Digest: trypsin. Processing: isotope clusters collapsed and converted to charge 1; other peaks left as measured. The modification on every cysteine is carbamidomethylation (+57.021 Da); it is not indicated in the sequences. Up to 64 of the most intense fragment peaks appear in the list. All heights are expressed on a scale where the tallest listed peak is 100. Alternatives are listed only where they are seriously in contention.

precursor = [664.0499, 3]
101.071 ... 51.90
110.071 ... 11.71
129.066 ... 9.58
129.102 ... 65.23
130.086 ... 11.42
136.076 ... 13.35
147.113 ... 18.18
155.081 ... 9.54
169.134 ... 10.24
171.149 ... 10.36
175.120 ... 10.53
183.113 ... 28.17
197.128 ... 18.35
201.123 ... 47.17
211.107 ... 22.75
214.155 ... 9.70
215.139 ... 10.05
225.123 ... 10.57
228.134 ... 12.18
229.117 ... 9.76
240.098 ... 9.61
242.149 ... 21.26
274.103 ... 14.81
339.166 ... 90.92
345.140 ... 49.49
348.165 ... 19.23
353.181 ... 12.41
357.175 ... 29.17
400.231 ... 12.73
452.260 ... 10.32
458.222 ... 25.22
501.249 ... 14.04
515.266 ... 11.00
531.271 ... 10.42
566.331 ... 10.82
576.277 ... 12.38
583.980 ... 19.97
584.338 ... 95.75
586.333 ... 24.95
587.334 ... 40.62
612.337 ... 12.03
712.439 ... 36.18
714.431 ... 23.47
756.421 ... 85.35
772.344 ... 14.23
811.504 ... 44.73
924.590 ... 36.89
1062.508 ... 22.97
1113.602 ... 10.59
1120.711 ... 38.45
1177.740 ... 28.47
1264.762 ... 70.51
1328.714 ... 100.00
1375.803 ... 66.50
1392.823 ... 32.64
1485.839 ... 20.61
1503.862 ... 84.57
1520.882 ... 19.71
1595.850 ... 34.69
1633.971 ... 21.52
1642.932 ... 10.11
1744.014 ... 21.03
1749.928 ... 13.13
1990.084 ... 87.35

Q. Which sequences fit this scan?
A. EVQLQQSGPVLVKPGPSVK (prob. 99%)

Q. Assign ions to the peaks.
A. 147.113 -> y1 +K, 584.338 -> y6, 712.439 -> y7 +K, 811.504 -> y8 +V, 924.590 -> y9 +L, 1120.711 -> y11 +PV, 1177.740 -> y12 +G, 1264.762 -> y13 +S, 1392.823 -> y14 +Q, 1520.882 -> y15 +Q, 1633.971 -> y16 +L, 229.117 -> b2 +EV, 357.175 -> b3 +Q, 1503.862 -> b14, 129.102 -> y1-H2O, 130.086 -> y1-NH3, 566.331 -> y6-H2O, 1375.803 -> y14-NH3, 1744.014 -> y17-H2O, 211.107 -> b2-H2O, 339.166 -> b3-H2O, 1485.839 -> b14-H2O, 201.123 -> a2, 155.081 -> GP internal, 169.134 -> PV-CO internal, 197.128 -> PV internal, 214.155 -> QL-CO internal, 228.134 -> VQ internal, 242.149 -> QL internal, 101.071 -> Q immonium

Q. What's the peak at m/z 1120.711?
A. You are looking at y11 at m/z 1120.711, which corresponds to the last 11 residues (PVLVKPGPSVK), charge 1+.

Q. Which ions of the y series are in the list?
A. y1, y6, y7, y8, y9, y11, y12, y13, y14, y15 and y16.

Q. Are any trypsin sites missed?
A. No site was missed.

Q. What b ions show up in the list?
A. b2, b3 and b14.